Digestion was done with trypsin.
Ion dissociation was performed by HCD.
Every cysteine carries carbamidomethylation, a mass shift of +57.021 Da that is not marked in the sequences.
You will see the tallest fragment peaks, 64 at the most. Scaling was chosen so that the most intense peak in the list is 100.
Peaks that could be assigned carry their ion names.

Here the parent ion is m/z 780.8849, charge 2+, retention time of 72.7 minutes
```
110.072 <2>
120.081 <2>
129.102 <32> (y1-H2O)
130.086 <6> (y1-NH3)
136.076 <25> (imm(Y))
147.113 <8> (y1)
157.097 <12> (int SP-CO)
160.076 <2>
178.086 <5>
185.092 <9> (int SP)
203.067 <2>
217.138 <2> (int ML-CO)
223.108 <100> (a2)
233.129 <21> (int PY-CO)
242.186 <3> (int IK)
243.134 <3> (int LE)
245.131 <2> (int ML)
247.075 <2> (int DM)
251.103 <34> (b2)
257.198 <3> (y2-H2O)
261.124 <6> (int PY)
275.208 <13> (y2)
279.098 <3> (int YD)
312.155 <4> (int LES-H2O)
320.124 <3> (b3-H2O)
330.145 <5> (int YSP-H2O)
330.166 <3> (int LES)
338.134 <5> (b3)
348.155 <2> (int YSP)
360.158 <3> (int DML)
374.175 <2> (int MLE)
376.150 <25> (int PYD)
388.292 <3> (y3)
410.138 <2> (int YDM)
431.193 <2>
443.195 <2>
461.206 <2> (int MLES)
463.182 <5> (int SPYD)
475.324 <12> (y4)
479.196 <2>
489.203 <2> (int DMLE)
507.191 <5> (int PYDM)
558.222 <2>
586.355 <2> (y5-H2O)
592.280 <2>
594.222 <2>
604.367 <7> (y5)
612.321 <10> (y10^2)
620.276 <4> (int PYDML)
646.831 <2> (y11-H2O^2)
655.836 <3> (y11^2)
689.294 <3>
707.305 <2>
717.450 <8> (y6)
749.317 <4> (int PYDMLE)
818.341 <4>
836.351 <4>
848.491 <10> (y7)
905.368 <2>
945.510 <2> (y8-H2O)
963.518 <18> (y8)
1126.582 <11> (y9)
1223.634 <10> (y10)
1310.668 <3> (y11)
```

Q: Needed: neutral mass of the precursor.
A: 1559.755 Da, obtained as 2 × (m/z − 1.00728).

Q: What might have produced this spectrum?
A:
  SYSPYDMLESIKK: 0.99

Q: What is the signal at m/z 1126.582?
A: The ion y9 gives the peak at m/z 1126.582; it corresponds to the last 9 residues (YDMLESIKK), charge 1+.